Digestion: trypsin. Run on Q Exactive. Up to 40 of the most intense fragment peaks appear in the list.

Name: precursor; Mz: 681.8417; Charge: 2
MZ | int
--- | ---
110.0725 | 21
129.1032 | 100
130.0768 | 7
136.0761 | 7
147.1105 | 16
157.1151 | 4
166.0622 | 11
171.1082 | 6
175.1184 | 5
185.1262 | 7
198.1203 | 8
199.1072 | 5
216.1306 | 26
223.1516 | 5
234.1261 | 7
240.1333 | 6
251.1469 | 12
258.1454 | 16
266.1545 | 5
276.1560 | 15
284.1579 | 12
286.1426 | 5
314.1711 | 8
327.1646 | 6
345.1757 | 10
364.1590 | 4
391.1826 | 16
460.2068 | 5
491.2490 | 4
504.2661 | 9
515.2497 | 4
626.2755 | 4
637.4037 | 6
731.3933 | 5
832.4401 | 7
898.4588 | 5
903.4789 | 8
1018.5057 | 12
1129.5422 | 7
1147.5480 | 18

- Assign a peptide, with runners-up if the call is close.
  SKEDATNLIDEK (prob. 0.99)

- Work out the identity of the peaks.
  y1-H2O+ 129.1032, y1+ 147.1105, b2-NH3+ 199.1072, y2-H2O+ 258.1454, y2+ 276.1560, b3-H2O+ 327.1646, b3+ 345.1757, y3+ 391.1826, b4+ 460.2068, y4+ 504.2661, y6+ 731.3933, y7+ 832.4401, y8+ 903.4789, y9+ 1018.5057, y10-H2O+ 1129.5422, y10+ 1147.5480

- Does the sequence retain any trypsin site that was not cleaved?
  Yes, 1; the enzyme did not cut after K2.